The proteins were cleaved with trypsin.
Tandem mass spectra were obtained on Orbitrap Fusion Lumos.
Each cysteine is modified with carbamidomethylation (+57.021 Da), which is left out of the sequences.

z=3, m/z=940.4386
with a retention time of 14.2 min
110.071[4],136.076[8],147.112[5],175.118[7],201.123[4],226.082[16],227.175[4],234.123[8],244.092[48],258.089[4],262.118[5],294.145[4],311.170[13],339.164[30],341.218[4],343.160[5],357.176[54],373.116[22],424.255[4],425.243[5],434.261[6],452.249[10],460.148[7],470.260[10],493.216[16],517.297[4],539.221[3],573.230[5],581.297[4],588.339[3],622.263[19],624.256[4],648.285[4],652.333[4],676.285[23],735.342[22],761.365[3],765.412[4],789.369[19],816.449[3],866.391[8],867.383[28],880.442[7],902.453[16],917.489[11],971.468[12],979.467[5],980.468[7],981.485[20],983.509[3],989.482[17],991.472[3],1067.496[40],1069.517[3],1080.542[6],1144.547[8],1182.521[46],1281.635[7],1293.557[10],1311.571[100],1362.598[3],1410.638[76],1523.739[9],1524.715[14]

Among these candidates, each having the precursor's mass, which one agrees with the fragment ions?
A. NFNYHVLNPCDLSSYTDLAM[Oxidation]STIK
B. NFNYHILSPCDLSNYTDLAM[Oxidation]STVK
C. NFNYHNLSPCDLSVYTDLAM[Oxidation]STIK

Option B. Count of matched b and y ions: 4 for A, 15 for B and 5 for C.

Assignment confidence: 0.99
Fragment annotation: 110.071 (H immonium), 136.076 (Y immonium), 147.112 (y1), 234.123 (a2), 262.118 (b2), 373.116 (internal PCD), 434.261 (y4), 460.148 (internal SPCD), 517.297 (y5-CH4SO), 539.221 (b4), 573.230 (internal PCDLS), 581.297 (y5), 648.285 (a5), 652.333 (y6), 676.285 (b5), 765.412 (y7), 789.369 (b6), 816.449 (y8-CH4SO), 867.383 (y15(2+)), 880.442 (y8), 902.453 (b7), 917.489 (y9-CH4SO), 971.468 (b8-H2O), 981.485 (y9), 989.482 (b8), 1069.517 (b9-NH3), 1144.547 (y10), 1281.635 (y12-CH4SO)